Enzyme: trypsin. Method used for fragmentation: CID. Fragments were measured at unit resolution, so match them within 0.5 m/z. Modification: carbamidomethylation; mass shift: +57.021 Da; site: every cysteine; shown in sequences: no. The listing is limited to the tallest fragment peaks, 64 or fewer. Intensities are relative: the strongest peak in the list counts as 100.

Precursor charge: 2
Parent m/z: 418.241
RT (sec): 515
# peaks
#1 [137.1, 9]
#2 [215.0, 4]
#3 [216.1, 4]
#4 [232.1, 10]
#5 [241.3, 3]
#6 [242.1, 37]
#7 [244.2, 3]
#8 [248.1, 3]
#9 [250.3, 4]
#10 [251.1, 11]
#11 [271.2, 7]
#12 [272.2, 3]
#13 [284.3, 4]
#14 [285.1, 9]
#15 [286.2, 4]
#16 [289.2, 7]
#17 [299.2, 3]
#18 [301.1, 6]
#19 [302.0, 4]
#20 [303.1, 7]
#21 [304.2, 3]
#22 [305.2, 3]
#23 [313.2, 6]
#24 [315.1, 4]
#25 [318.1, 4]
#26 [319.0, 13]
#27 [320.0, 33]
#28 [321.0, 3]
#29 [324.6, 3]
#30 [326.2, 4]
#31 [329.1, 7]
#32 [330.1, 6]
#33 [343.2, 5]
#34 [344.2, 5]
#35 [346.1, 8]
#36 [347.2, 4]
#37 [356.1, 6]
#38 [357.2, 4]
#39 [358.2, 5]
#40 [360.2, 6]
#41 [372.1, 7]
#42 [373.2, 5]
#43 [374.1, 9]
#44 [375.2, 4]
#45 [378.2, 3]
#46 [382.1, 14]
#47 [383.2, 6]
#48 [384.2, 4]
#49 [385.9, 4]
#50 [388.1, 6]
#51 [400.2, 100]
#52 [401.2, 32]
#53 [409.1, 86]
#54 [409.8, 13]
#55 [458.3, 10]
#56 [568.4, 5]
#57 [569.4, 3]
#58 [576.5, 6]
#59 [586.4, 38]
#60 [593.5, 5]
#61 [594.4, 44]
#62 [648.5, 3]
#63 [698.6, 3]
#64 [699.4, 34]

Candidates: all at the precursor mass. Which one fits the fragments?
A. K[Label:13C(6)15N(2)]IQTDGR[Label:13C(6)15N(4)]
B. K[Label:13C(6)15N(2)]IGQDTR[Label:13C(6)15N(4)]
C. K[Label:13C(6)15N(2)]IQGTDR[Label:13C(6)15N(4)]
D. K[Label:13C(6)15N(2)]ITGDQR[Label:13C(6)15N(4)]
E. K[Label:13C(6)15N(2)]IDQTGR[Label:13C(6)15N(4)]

Option: A; peptide: K[Label:13C(6)15N(2)]IQTDGR[Label:13C(6)15N(4)].

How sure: 99%
Peak labels:
y2: 242.1
y3: 357.2
y4: 458.3
y5: 586.4
y6: 699.4
b2: 250.3
b5: 594.4
y5-H2O: 568.4
b2-H2O: 232.1
b3-H2O: 360.2
b5-H2O: 576.5
p-H2O^2+: 409.1